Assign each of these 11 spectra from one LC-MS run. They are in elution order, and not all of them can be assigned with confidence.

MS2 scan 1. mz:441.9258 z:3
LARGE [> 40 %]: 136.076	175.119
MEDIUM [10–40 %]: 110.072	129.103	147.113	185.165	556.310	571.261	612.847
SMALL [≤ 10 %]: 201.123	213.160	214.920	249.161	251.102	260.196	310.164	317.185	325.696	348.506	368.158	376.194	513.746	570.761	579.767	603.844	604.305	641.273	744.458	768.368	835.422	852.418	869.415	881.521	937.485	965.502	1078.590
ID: VLTEHQKEVLK (very high, 99%)
Peak assignments: {"110.072": "H immonium", "129.103": "y1-H2O+", "147.113": "y1+", "185.165": "a2+", "213.160": "b2+", "260.196": "y2+", "368.158": "int TEH", "556.310": "y9++", "603.844": "y10-H2O++", "612.847": "y10++", "744.458": "y6+", "881.521": "y7+", "965.502": "b8+"}

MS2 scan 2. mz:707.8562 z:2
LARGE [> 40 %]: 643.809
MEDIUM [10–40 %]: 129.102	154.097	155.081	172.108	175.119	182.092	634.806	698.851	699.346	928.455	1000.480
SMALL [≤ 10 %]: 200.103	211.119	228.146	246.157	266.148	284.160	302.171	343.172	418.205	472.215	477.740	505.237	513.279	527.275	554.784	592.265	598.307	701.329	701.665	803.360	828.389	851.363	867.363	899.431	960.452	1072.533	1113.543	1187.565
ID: ARDEFSTFGTRK (high, 90%)
Peak assignments: {"129.102": "y1-H2O+", "211.119": "b2-NH3+", "228.146": "b2+", "343.172": "b3+", "472.215": "b4+", "634.806": "b11++", "698.851": "precursor-H2O++", "699.346": "precursor-NH3++", "1072.533": "y9+", "1187.565": "y10+"}

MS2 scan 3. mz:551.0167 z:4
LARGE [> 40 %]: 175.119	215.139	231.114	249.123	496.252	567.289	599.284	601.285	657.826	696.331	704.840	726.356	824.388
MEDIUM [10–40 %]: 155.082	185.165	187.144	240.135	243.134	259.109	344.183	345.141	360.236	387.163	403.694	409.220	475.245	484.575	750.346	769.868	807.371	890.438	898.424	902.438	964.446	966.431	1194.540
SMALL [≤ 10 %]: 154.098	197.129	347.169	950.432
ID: QEELRRMEELHSQEMQK (high, 90%)
Peak assignments: {"345.141": "int SQE", "484.575": "b11+++", "599.284": "b14+++", "601.285": "b9++", "657.826": "b10++", "726.356": "b11++", "750.346": "y6+", "769.868": "b12++", "898.424": "b14++"}

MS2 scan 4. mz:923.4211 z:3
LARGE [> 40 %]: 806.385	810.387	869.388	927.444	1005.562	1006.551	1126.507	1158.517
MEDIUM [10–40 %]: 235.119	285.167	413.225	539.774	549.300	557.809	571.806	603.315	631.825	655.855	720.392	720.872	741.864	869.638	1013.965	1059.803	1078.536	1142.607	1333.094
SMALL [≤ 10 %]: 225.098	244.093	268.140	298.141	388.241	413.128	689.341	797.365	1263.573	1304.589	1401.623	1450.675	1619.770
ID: QDGEEADGIPHPYGSHPENLANHQR (low, 60%) / other (low, 40%)
Peak assignments: {"244.093": "b2+", "285.167": "y2-H2O+", "413.128": "b4-NH3+", "539.774": "y9++", "810.387": "y14++", "927.444": "y16++", "1078.536": "y9+", "1619.770": "y14+"}

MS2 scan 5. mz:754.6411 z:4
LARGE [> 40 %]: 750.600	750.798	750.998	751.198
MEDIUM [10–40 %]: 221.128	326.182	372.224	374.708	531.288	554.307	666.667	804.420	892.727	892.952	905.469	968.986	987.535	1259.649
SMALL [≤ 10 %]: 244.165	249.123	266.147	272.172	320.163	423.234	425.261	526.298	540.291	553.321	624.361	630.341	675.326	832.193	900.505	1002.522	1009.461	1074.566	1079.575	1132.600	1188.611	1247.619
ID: NRPSVPPPPHPPGTHTVDGGLTSSVPTASR (high, 90%)
Peak assignments: {"266.147": "y5++", "326.182": "b6++", "374.708": "b7++", "423.234": "b8++", "531.288": "y5+", "540.291": "b10++", "554.307": "b5+", "666.667": "b20+++", "804.420": "y8+", "905.469": "y9+", "968.986": "y20++", "1079.575": "b10+", "1132.600": "y12+", "1247.619": "y13+"}

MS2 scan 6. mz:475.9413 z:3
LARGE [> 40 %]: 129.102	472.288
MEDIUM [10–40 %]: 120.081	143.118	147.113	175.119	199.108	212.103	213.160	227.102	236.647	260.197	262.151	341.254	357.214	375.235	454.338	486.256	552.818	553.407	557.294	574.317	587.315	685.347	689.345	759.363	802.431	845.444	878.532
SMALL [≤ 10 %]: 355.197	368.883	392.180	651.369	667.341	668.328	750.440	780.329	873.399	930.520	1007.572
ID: KLVIVNGDDPLSR (very high, 99%)
Peak assignments: {"175.119": "y1+", "213.160": "int LV", "236.647": "y4++", "262.151": "y2+", "341.254": "b3+", "375.235": "y3+", "454.338": "b4+", "472.288": "y4+", "553.407": "b5+", "574.317": "b11-NH3++", "587.315": "y5+", "759.363": "y7+", "873.399": "y8+"}

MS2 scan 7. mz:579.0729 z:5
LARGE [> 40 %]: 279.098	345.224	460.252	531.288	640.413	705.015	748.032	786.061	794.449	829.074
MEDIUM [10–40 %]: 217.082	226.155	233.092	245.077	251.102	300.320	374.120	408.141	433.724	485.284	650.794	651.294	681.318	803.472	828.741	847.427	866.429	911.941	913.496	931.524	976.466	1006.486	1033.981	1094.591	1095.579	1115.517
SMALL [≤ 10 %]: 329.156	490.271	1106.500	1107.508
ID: YDEELEGERPHSFRLEQGGMADGLR (high, 90%)
Peak assignments: {"217.082": "int DE-CO", "245.077": "int DE", "251.102": "a2+", "279.098": "b2+", "345.224": "y3+", "374.120": "int DEE", "408.141": "b3+", "460.252": "y4+", "531.288": "y5+", "705.015": "y19+++", "748.032": "y20+++", "828.741": "y22+++", "829.074": "y22+++ isotope", "1106.500": "b19-H2O++", "1115.517": "b19++"}
Further peaks fit a co-eluting peptide: RISGLIYEETRGVLK [z=3] - b6+ 640.413, b7+ 803.472, y8+ 931.524, y9+ 1094.591

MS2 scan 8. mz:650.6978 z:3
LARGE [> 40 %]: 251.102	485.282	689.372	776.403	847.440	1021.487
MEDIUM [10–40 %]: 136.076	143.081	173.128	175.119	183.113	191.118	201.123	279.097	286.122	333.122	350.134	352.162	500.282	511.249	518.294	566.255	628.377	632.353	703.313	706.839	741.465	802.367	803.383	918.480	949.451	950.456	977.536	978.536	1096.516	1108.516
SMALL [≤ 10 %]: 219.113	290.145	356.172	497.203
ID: AFEHLQQLELIKPVER (high, 90%)
Peak assignments: {"175.119": "y1+", "191.118": "a2+", "219.113": "b2+", "500.282": "y4+", "628.377": "y5+", "741.465": "y6+"}
Further peaks fit a co-eluting peptide: DYAFVHFEDR [z=2] - b2+ 279.097, y2+ 290.145, b3+ 350.134, b4+ 497.203, y4+ 566.255, y5+ 703.313, y7+ 949.451

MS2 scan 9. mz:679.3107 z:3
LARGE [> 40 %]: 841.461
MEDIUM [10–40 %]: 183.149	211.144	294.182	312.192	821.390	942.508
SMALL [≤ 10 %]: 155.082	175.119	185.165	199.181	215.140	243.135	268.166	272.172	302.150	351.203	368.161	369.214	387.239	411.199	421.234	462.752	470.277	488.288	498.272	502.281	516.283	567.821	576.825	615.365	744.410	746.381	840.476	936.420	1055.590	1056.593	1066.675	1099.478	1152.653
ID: ENQAFSFLYDPNSQGYR (high, 90%)
Peak assignments: {"175.119": "y1+", "411.199": "y7++", "821.390": "y7+", "936.420": "y8+", "1099.478": "y9+"}

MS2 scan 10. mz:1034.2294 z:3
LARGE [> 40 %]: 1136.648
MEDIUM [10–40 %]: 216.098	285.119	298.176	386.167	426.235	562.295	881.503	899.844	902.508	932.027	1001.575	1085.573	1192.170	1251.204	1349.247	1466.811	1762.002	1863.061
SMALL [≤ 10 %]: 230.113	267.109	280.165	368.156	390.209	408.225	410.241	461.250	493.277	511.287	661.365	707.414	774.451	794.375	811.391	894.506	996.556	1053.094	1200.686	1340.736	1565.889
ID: NTSTPVTQPALQTPVVTNHLVQLVTATNR (very high, 99%)
Peak assignments: {"216.098": "b2+", "230.113": "int TQ", "280.165": "int TPV-H2O", "285.119": "b3-H2O+", "298.176": "int TPV", "386.167": "b4-H2O+", "390.209": "y3+", "410.241": "int QPAL", "426.235": "int PVTQ", "461.250": "y4+", "511.287": "int PALQT", "562.295": "y5+", "661.365": "y6+", "774.451": "y7+", "811.391": "b8-H2O+", "881.503": "y16++", "902.508": "y8+", "932.027": "y17++", "1001.575": "y9+", "1136.648": "y21++", "1192.170": "y22-NH3++", "1200.686": "y22++", "1251.204": "y23++", "1340.736": "y25-NH3++", "1349.247": "y25++", "1466.811": "y13+", "1565.889": "y14+", "1762.002": "y16+", "1863.061": "y17+"}

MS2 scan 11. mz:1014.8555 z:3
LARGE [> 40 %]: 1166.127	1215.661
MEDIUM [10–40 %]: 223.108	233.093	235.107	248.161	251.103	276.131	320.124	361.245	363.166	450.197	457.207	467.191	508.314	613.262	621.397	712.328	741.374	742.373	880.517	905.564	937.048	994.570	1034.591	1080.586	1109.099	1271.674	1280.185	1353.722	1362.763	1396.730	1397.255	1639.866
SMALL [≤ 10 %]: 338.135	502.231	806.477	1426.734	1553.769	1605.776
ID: YSSFQVNGGDDIRQIQSLENGILFLTK (very high, 99%)
Peak assignments: {"223.108": "a2+", "233.093": "b2-H2O+", "235.107": "int SF", "248.161": "y2+", "251.103": "b2+", "320.124": "b3-H2O+", "338.135": "b3+", "361.245": "y3+", "363.166": "int SFQ", "450.197": "int SSFQ", "467.191": "b4-H2O+", "508.314": "y4+", "613.262": "b5+", "621.397": "y5+", "712.328": "b6+", "880.517": "y15++", "937.048": "y16++", "994.570": "y17++", "1034.591": "y9+", "1080.586": "y19++", "1109.099": "y20++", "1166.127": "y21++", "1215.661": "y22++", "1362.763": "y12+", "1396.730": "y25++"}

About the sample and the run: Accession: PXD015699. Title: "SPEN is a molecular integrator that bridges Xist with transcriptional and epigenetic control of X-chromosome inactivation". Material from Mus musculus was analysed. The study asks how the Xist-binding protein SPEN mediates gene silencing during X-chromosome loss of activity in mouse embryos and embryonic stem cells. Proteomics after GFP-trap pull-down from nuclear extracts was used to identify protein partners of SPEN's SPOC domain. Conditions of this sample: material: nuclear extract; extract: GFP-trap immunoprecipitate. Digestion was done with trypsin. Spectra from Q Exactive HF-X, fragmentation method HCD.